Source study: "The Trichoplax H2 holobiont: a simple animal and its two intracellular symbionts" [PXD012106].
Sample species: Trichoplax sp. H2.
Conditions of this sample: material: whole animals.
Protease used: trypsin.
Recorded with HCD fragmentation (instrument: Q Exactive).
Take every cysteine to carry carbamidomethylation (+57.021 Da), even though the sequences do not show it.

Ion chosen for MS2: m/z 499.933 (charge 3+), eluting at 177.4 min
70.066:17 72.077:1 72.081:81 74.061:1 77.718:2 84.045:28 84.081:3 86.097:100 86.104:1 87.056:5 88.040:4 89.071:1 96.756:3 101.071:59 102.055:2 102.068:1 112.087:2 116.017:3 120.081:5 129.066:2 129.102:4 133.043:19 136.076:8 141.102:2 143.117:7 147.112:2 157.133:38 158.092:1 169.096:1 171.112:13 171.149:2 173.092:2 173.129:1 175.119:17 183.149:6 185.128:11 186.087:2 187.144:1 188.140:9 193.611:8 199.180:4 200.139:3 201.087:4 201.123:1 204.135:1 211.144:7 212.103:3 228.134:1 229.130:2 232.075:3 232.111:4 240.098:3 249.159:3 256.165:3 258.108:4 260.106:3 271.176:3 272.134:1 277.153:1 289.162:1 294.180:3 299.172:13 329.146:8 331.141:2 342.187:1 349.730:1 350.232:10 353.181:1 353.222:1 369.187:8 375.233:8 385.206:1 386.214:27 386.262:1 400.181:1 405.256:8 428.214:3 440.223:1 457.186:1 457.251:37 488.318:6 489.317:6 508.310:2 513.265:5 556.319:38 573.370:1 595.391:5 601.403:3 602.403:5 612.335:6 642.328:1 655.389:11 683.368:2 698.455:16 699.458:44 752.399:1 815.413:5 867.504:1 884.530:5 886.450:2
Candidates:
* AIAEQVACVVAPNR - 99%
Molecular formula: C63H108N20O20S
Calculated monoisotopic mass: 1496.7769 Da
Matched intensity: 70%
Cleavages seen: 12 of 13
Protein match: HP domain-containing protein (TRIADDRAFT_54421, B3RRZ6)
Matched peaks: {"175.119": "y1", "289.162": "y2", "386.214": "y3", "193.611": "y3++", "457.251": "y4", "229.130": "y4++", "556.319": "y5", "655.389": "y6", "815.413": "y7", "886.450": "y8", "185.128": "b2", "256.165": "b3", "385.206": "b4", "513.265": "b5", "612.335": "b6", "683.368": "b7", "158.092": "y1-NH3", "272.134": "y2-NH3", "369.187": "y3-NH3", "440.223": "y4-NH3", "157.133": "a2", "141.102": "internal AP-CO", "169.096": "internal AP", "173.092": "internal AE-CO", "200.139": "internal QV-CO", "201.087": "internal AE", "212.103": "internal PN", "228.134": "internal QV", "232.075": "internal AC", "232.111": "internal CV-CO", "240.098": "internal EQ-H2O", "258.108": "internal EQ", "260.106": "internal CV", "329.146": "internal AEQ", "331.141": "internal VAC", "428.214": "internal AEQV", "70.066": "imm. P", "72.081": "imm. V", "84.045": "imm. E-H2O", "86.097": "imm. L/I", "87.056": "imm. N", "101.071": "imm. Q", "102.055": "imm. E", "112.087": "imm. R-NH3", "133.043": "imm. C(cam)"}
Apparently also in the isolation window: IGQPLISIR, charge 2, m/z 498.81; its peaks: b2 171.112, b3 299.172, y3 375.233, y4 488.318, y5 601.403, y6 698.455